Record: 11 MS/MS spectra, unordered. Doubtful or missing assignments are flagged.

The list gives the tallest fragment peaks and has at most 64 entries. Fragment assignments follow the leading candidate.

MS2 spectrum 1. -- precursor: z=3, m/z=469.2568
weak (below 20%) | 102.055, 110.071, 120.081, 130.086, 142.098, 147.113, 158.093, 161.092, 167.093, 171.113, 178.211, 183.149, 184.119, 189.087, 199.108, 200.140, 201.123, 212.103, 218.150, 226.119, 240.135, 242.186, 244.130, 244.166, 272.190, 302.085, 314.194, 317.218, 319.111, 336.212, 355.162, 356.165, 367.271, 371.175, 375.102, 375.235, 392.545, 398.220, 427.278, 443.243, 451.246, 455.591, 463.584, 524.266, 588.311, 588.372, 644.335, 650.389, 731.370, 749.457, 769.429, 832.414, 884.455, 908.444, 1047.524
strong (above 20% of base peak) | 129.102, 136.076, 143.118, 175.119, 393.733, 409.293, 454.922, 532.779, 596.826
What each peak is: imm E (102.055); imm Y (136.076); y1-NH3 (158.093); b3²⁺ (171.113); y1 (175.119); internal IK (242.186); b4-NH3²⁺ (244.130); y4²⁺ (272.190); y2-NH3 (314.194); y6²⁺ (393.733); y9³⁺ (398.220); y3-NH3 (427.278); y7²⁺ (451.246); y8-NH3²⁺ (524.266); y8²⁺ (532.779); y9-NH3²⁺ (588.311); y9²⁺ (596.826); y6-NH3 (769.429); y7-NH3 (884.455); y8-NH3 (1047.524)
Top candidate: [Acetyl]-GIKYDNEVIRR with an M+1 precursor, 0.90
Modified residues: acetylation on the N-terminus | Bonds covered: 6 of 10

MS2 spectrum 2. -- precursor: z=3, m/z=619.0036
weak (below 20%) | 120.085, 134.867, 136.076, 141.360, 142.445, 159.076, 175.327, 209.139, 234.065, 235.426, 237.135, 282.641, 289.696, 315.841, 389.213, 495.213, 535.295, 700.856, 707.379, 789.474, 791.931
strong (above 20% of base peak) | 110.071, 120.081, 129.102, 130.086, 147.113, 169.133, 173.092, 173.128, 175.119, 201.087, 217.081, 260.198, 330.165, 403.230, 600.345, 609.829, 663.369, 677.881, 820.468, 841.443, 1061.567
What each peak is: no ion series assigned
Top candidate: unknown

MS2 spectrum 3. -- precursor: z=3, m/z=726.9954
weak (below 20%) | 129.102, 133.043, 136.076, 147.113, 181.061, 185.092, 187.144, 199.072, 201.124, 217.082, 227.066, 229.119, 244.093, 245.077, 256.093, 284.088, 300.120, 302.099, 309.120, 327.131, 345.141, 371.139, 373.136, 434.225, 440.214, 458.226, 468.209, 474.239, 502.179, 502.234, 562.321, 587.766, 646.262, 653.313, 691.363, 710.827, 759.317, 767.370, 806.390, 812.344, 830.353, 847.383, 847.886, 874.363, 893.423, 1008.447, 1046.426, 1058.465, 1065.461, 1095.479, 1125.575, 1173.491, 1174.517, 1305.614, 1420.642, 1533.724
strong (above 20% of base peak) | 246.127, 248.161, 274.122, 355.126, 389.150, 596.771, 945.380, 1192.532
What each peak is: y1-H2O (129.102); imm C(cam) (133.043); y1 (147.113); internal PS (185.092); internal ID-CO (201.124); a2 (217.082); b2-H2O (227.066); internal ID (229.119); internal DGA (244.093); b2 (245.077); internal IC[Carbamidomethyl]-CO (246.127); y2 (248.161); internal IC[Carbamidomethyl] (274.122); b3-H2O (284.088); internal PSD (300.120); b3 (302.099); a4 (345.141); b4-H2O (355.126); b4 (373.136); internal C[Carbamidomethyl]ID (389.150); y4 (434.225); b5-H2O (468.209); internal PSDSD (502.179); internal IC[Carbamidomethyl]ID (502.234); y5 (562.321); y11-H2O²⁺ (587.766); y11²⁺ (596.771); y12²⁺ (653.313); y6 (691.363); y13²⁺ (710.827); y14²⁺ (767.370); y7 (806.390); y15²⁺ (847.383); y15²⁺ isotope (847.886); b8 (874.363); y8 (893.423); y9 (1008.447); y10 (1095.479); y11-H2O (1174.517); y11 (1192.532); y12 (1305.614); y13 (1420.642); y14 (1533.724)
Top candidate: EDGAIC[Carbamidomethyl]IDLPSDSDEKADTK, 0.99
Modified residues: carbamidomethylation on C6 | Bonds covered: 17 of 19

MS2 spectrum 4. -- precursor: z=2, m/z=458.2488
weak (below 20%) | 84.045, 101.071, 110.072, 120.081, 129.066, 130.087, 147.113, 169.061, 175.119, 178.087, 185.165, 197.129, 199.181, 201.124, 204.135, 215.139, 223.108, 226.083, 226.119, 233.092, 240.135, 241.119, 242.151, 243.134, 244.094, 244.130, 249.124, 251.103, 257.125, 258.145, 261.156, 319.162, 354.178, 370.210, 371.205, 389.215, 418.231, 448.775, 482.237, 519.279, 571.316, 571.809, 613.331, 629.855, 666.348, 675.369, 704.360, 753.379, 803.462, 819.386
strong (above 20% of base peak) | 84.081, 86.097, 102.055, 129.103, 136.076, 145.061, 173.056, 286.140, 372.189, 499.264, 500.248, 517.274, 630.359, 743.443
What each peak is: imm E-H2O (84.045); imm K-NH3 (84.081); imm L/I (86.097); imm Q (101.071); imm E (102.055); y1-H2O (129.103); y1-NH3 (130.087); y1 (147.113); y2-NH3 (244.130); y2 (261.156); internal LQQ (370.210); y3-H2O (371.205); y3-NH3 (372.189); y3 (389.215); y4-H2O (499.264); y4-NH3 (500.248); y4 (517.274); y5-NH3 (613.331); y5 (630.359); y6 (743.443)
Top candidate: [Acetyl]-EILQQNK with an M+1 precursor, 0.90
Modified residues: acetylation on the N-terminus | Bonds covered: 6 of 6

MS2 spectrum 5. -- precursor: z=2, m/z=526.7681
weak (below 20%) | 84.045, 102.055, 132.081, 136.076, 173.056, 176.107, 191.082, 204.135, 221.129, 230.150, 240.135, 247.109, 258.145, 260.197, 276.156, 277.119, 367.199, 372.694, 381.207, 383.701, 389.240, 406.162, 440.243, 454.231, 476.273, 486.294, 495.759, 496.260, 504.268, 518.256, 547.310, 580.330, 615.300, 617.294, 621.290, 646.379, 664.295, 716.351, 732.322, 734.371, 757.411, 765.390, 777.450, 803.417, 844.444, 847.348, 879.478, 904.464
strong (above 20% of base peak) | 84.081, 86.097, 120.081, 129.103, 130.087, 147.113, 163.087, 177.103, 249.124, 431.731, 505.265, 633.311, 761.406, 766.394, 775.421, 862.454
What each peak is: imm E-H2O (84.045); imm K-NH3 (84.081); imm L/I (86.097); imm E (102.055); imm F (120.081); y1-H2O (129.103); y1-NH3 (130.087); y1 (147.113); y2-H2O (258.145); y2 (276.156); y6-NH3²⁺ (372.694); y6²⁺ (381.207); y3 (389.240); y7²⁺ (431.731); y4 (504.268); y4 isotope (505.265); y5-H2O (615.300); y5 (633.311); y6 (761.406); y7-H2O (844.444); y7 (862.454)
Top candidate: [Acetyl]-FTKEDLEK with an M+1 precursor, 0.99
Modified residues: acetylation on the N-terminus | Bonds covered: 7 of 7

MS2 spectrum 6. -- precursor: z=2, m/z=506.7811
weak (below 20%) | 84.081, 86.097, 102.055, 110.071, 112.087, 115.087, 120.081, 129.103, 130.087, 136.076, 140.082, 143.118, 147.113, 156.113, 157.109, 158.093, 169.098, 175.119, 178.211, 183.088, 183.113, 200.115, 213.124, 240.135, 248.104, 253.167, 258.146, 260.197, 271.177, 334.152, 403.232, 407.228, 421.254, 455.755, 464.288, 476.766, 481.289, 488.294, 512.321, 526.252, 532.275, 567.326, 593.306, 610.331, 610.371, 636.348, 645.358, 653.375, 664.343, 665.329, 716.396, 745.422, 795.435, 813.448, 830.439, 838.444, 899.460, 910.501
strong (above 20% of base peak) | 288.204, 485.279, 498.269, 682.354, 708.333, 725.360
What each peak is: imm K-NH3 (84.081); imm L/I (86.097); imm E (102.055); imm R-NH3 (112.087); y1-H2O (157.109); y1-NH3 (158.093); y1 (175.119); y2-NH3 (271.177); y2 (288.204); y3 (403.232); y7²⁺ (421.254); y4-NH3 (485.279); precursor-NH3²⁺ (498.269); b5-NH3 (593.306); b5 (610.331); b6-NH3 (708.333); b6 (725.360); b7 (838.444)
Top candidate: [Acetyl]-EKNPVDIR, 0.80 / other, 0.20

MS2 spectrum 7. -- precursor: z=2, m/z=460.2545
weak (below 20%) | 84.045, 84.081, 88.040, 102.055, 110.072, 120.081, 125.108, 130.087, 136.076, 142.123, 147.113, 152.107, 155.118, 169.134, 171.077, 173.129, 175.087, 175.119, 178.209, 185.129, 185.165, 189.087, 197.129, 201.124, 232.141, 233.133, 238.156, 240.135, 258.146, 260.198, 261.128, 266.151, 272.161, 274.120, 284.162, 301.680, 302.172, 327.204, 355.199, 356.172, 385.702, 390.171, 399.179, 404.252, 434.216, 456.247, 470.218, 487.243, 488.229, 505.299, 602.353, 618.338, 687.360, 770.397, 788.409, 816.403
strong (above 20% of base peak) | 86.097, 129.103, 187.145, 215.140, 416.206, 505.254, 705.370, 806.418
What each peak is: imm L/I (86.097); internal TS-H2O (171.077); internal SI-CO (173.129); y1 (175.119); internal IA (185.129); a2 (187.145); internal TS (189.087); b2-H2O (197.129); internal SI (201.124); b2 (215.140); y2 (232.141); internal SIA (272.161); internal AW[Oxidation] (274.120); b3-H2O (284.162); b3 (302.172); y3-H2O (416.206); y3 (434.216); y4-H2O (487.243); y4-NH3 (488.229); y4 (505.254); y5 (618.338); y6-H2O (687.360); y6 (705.370); y7-H2O (788.409); y7 (806.418)
Top candidate: LTSIAW[Oxidation]GR, 0.99
Modified residues: oxidation on W6 | Bonds covered: 7 of 7

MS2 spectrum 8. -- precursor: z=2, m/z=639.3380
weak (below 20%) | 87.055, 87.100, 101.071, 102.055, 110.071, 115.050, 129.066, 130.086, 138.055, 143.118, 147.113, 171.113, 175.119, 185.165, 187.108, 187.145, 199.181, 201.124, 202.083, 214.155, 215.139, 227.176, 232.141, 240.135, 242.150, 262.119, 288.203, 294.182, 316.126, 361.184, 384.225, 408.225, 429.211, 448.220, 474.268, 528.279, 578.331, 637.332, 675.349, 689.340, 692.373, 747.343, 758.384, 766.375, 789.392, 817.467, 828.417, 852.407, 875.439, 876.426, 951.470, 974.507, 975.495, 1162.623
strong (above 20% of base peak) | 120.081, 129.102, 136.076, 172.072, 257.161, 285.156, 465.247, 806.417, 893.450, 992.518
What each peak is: imm N (87.055); imm F (120.081); y1-H2O (129.102); y1-NH3 (130.086); internal GI-CO (143.118); y1 (147.113); internal GI (171.113); internal GN (172.072); internal VS (187.108); internal SN (202.083); internal NF (262.119); internal NLG (285.156); y2 (294.182); internal SNN (316.126); y3 (408.225); internal SNNL (429.211); y4-NH3 (448.220); y4 (465.247); y5 (578.331); y6-NH3 (675.349); y6 (692.373); y7-NH3 (789.392); y7 (806.417); y8-H2O (875.439); y8-NH3 (876.426); y8 (893.450); y9-H2O (974.507); y9-NH3 (975.495); y9 (992.518); y11 (1162.623)
Top candidate: [Acetyl]-AGIVSNNLGNFK with an M+2 precursor, 0.99
Modified residues: acetylation on the N-terminus | Bonds covered: 10 of 11

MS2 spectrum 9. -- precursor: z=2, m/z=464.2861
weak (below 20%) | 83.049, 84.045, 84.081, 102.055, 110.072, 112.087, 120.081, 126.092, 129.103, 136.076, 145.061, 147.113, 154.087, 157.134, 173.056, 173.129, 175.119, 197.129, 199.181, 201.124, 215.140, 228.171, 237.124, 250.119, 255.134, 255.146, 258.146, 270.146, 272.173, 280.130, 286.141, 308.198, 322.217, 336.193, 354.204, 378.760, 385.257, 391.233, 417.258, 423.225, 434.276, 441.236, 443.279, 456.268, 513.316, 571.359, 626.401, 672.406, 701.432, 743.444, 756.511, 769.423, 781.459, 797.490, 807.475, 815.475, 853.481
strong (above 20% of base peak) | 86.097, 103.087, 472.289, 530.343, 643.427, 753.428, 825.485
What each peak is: imm E-H2O (84.045); imm K-NH3 (84.081); imm L/I (86.097); imm E (102.055); imm R-NH3 (112.087); y1 (175.119); y5²⁺ (322.217); y6²⁺ (378.760); y3 (417.258); y4-NH3 (513.316); y4 (530.343); y5-NH3 (626.401); y5 (643.427); y6 (756.511)
Top candidate: [Acetyl]-EIILNKR, 0.99
Modified residues: acetylation on the N-terminus | Bonds covered: 5 of 6

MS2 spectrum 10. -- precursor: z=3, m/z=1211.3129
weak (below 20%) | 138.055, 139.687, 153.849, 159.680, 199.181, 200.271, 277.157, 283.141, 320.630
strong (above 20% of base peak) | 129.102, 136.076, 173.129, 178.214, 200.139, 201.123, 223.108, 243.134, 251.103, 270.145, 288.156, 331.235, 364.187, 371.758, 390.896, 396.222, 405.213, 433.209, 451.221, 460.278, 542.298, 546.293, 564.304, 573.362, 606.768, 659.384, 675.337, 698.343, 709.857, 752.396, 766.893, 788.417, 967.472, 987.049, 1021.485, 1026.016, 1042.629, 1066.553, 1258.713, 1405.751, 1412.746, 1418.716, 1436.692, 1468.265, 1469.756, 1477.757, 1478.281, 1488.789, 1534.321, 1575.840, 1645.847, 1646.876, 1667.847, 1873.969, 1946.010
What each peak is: no ion series assigned
Top candidate: unassigned

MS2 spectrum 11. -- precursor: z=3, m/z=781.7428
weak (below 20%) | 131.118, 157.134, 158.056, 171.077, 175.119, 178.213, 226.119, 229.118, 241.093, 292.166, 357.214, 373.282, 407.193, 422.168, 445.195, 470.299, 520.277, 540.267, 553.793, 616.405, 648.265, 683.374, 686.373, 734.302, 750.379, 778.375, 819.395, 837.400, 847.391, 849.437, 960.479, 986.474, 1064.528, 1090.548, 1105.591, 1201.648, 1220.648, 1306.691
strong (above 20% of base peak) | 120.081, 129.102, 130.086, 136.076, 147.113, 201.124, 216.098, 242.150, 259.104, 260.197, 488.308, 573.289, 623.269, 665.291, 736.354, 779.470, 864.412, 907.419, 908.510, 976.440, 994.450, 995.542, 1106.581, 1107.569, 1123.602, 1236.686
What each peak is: y1-H2O (129.102); y1-NH3 (130.086); imm Y (136.076); y1 (147.113); internal SI (201.124); internal QS (216.098); internal DI (229.118); internal LQ (242.150); y2 (260.197); internal YK (292.166); internal KDI (357.214); y3 (373.282); internal YKD (407.193); b7-H2O²⁺ (445.195); y4-H2O (470.299); y4 (488.308); internal YKDI (520.277); y9-NH3²⁺ (553.793); y5 (616.405); b5-NH3 (648.265); b5 (665.291); a6 (750.379); b6 (778.375); y6 (779.470); b14²⁺ (864.412); b7 (907.419); y7 (908.510); b8-H2O (976.440); b8 (994.450); y8 (995.542); b18-NH3²⁺ (1090.548); y9-H2O (1105.591); y9-NH3 (1106.581); y9-NH3 isotope (1107.569); y9 (1123.602); y10 (1236.686)
Top candidate: [Acetyl]-N[Deamidated]TYKDIESILQSEYKDLIK, 0.99
Modified residues: acetylation on the N-terminus and deamidation on N1 | Bonds covered: 14 of 18

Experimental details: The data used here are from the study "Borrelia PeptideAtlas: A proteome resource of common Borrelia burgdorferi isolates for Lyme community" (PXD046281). Sample origin: Borreliella burgdorferi.